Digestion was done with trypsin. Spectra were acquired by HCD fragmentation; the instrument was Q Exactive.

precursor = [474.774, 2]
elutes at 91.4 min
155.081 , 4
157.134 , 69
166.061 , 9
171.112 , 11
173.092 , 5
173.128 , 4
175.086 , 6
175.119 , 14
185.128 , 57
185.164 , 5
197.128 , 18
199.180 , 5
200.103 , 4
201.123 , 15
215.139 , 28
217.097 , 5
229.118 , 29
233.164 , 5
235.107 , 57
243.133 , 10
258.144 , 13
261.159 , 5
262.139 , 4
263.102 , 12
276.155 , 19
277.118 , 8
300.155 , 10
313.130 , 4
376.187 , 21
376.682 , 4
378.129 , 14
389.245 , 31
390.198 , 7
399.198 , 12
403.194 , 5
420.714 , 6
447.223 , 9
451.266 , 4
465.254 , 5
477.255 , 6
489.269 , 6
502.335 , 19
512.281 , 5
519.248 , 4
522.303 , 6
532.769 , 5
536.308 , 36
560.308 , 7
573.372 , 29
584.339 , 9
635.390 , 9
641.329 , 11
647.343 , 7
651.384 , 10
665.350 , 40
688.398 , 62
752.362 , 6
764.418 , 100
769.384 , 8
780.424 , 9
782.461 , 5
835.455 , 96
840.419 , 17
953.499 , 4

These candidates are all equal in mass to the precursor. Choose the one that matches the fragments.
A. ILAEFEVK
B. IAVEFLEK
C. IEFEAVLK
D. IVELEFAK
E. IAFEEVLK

B, that is, IAVEFLEK. Matched fragment ions of the b and y series: 1 for A, 7 for B, 4 for C, 2 for D and 3 for E.

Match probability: 99%
Matched peaks:
157.134 → a2
171.112 → internal AV
185.128 → b2
201.123 → internal VE-CO
215.139 → internal LE-CO
229.118 → internal VE
233.164 → internal FL-CO
243.133 → internal LE
258.144 → y2-H2O
261.159 → internal FL
276.155 → y2
277.118 → internal EF
300.155 → internal AVE
376.187 → internal VEF
447.223 → internal AVEF
489.269 → internal VEFL
519.248 → internal EFLE
536.308 → y4
560.308 → b5
647.343 → y5-H2O
665.350 → y5
764.418 → y6
835.455 → y7
Further peaks fit a co-eluting peptide: DFDAIITR, 2+, precursor 475.75. Ions: y1 175.119, b2 263.102, b3 378.129, y4 502.335, y5 573.372, y6 688.398